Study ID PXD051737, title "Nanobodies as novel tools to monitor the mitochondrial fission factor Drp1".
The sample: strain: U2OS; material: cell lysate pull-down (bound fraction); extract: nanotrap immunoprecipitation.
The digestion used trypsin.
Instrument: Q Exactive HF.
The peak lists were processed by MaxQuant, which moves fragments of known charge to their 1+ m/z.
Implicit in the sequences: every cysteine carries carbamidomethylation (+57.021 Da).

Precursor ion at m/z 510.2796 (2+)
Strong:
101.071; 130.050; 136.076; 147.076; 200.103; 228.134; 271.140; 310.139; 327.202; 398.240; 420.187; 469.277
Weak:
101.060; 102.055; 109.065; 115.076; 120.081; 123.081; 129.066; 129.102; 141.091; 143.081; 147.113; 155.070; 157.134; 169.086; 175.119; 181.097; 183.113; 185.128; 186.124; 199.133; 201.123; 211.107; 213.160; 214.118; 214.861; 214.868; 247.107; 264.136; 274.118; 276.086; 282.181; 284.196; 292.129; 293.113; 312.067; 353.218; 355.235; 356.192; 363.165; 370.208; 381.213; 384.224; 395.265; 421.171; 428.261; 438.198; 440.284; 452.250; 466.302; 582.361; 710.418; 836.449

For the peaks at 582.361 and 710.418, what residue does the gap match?
The observed gap, 128.057, agrees with the residue mass of glutamine (Q), 128.059.

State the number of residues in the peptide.
Residue count: 9.

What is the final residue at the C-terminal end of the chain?
Glutamine (Q).

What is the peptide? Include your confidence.
INVLAAQYQ (0.99)

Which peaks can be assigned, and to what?
Imm-Q: 101.07
y(1)-H2O: 129.07
y(1)-NH3: 130.05
Imm-Y: 136.08
int. AA: 143.08
y(1): 147.08
int. LA-CO: 157.13
int. LA: 185.13
int. NV-CO: 186.12
int. AQ: 200.10
b(2)-NH3: 211.11
int. VL: 213.16
int. NV: 214.12
b(2): 228.13
int. AAQ: 271.14
int. VLA: 284.20
y(2)-H2O: 292.13
y(2)-NH3: 293.11
y(2): 310.14
b(3): 327.20
int. VLAA: 355.24
int. AQY: 363.17
int. LAAQ: 384.22
int. NVLA: 398.24
y(3)-H2O: 420.19
y(3)-NH3: 421.17
y(3): 438.20
b(4): 440.28
b(6): 582.36
b(7): 710.42

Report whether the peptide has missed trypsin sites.
No site was missed.

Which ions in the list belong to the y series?
y1, y2 and y3.